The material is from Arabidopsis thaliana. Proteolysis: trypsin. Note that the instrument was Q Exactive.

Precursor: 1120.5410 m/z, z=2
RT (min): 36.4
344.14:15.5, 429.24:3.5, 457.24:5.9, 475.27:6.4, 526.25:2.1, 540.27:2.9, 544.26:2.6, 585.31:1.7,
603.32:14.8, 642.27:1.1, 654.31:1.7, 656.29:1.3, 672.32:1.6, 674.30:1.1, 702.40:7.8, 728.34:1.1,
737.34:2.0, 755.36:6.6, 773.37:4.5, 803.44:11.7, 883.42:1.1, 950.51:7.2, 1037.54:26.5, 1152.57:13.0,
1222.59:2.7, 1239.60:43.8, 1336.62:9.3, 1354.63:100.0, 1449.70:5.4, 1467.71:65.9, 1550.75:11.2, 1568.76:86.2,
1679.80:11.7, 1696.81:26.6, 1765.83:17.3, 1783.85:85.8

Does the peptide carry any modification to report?
Modifications to report: none.

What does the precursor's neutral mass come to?
2239.067 Da; that is (m/z − 1.00728) times 2.

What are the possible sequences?
VDEISQTIDSDSFTVQNSVR
Estimated confidence: 0.99

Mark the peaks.
475.27 = y4+, 603.32 = y5+ +Q, 702.40 = y6+ +V, 803.44 = y7+ +T, 950.51 = y8+ +F, 1037.54 = y9+ +S, 1152.57 = y10+ +D, 1239.60 = y11+ +S, 1354.63 = y12+ +D, 1467.71 = y13+ +I, 1568.76 = y14+ +T, 1696.81 = y15+ +Q, 1783.85 = y16+ +S, 344.14 = b3+ +VDE, 544.26 = b5+ +IS, 672.32 = b6+ +Q, 773.37 = b7+ +T, 1765.83 = b16+, 585.31 = y5-H2O+, 1222.59 = y11-NH3+, 1336.62 = y12-H2O+, 1449.70 = y13-H2O+, 1550.75 = y14-H2O+, 1679.80 = y15-NH3+, 883.42 = y16-H2O++, 526.25 = b5-H2O+, 654.31 = b6-H2O+, 755.36 = b7-H2O+